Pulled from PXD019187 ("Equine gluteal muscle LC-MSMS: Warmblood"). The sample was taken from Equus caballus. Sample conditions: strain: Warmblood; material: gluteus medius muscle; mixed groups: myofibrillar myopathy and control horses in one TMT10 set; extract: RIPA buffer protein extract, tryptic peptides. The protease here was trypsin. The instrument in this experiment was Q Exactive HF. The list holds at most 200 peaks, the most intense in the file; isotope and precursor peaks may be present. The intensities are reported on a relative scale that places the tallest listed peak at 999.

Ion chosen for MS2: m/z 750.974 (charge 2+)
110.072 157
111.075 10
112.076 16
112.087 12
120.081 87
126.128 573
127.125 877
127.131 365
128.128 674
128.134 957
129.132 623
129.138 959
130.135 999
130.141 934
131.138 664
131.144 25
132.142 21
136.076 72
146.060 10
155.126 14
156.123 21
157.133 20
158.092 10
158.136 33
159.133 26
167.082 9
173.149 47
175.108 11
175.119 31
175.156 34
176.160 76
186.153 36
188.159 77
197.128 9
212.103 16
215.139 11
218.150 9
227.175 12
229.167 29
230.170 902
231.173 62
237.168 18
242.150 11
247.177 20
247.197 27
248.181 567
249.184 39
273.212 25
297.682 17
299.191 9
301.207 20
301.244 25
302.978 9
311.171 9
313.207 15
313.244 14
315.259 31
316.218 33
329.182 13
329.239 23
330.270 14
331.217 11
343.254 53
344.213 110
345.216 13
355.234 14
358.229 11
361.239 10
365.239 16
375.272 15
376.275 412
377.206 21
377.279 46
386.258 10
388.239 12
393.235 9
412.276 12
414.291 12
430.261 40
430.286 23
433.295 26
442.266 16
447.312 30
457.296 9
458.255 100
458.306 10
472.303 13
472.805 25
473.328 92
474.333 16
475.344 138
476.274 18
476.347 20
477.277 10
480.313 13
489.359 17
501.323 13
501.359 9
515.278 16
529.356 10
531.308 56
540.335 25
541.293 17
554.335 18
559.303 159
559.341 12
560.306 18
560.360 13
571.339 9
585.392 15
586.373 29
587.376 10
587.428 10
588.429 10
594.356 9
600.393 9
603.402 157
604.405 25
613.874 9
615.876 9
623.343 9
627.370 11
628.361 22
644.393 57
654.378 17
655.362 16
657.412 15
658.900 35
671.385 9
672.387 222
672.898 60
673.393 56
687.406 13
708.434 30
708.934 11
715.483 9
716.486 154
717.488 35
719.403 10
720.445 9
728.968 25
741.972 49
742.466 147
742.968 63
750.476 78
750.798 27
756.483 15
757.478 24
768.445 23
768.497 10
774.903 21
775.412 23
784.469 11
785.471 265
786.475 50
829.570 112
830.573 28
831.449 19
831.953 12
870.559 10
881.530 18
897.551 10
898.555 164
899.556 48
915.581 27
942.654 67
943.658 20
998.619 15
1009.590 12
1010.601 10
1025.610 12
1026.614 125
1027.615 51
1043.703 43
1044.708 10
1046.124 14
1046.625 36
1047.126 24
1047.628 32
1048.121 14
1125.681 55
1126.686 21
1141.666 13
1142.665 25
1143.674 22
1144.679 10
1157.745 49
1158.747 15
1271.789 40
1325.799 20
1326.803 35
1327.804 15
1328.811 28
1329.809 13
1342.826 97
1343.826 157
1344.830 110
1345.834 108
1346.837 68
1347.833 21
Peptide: [TMT6plex]-NNTLLLQVK[TMT6plex]
Reliability: 99%
Lower-ranked matches: -
Modifications: a TMT 6/10/11-plex tag on the N-terminus and a TMT 6/10/11-plex tag on K9
Chemical formula: C62[13C]8H123N15[15N]2O18
Monoisotopic mass: 1499.9441 Da
Explained intensity: 76%
Protein: Titin (TTN, A0A5F5PKC5)
Species: Equus caballus
Neutral mass: 1499.933 Da
Annotated peaks: 126.128: reporter; 127.125: reporter; 127.131: reporter; 128.128: reporter; 128.134: reporter; 129.132: reporter; 129.138: reporter; 130.135: reporter; 130.141: reporter; 131.138: reporter; 131.144: reporter; 132.142: reporter 13C; 197.128: int TL-18; 215.139: int TL; 227.175: int LL; 230.170: whole tag; 231.173: whole tag 13C; 242.150: int LQ; 311.171: int NTL-18; 316.218: a1; 329.182: int NTL; 344.213: b1; 345.216: b1 13C; 355.234: int LLQ; 376.275: y1; 377.279: y1 13C; 430.261: a2; 442.266: int NTLL; 458.255: b2; 475.344: y2; 476.347: y2 13C; 531.308: a3; 541.293: b3-18; 559.303: b3; 560.306: b3 13C; 585.392: y3-18; 586.373: y3-17; 587.376: y3-17 13C; 603.402: y3; 604.405: y3 13C; 644.393: a4; 654.378: b4-18; 655.362: b4-17; 672.387: b4; 673.393: b4 13C; 716.486: y4; 717.488: y4 13C; 741.972: parent-18(2+); 742.466: parent-17(2+); 742.968: parent-17(2+) 13C; 757.478: a5; 768.445: b5-17; 785.471: b5; 786.475: b5 13C; 829.570: y5; 830.573: y5 13C; 870.559: a6; 881.530: b6-17; 898.555: b6; 899.556: b6 13C; 942.654: y6; 943.658: y6 13C; 998.619: a7; 1009.590: b7-17; 1010.601: b7-17 13C; 1026.614: b7; 1027.615: b7 13C; 1043.703: y7; 1044.708: y7 13C; 1125.681: b8; 1126.686: b8 13C; 1157.745: y8; 1158.747: y8 13C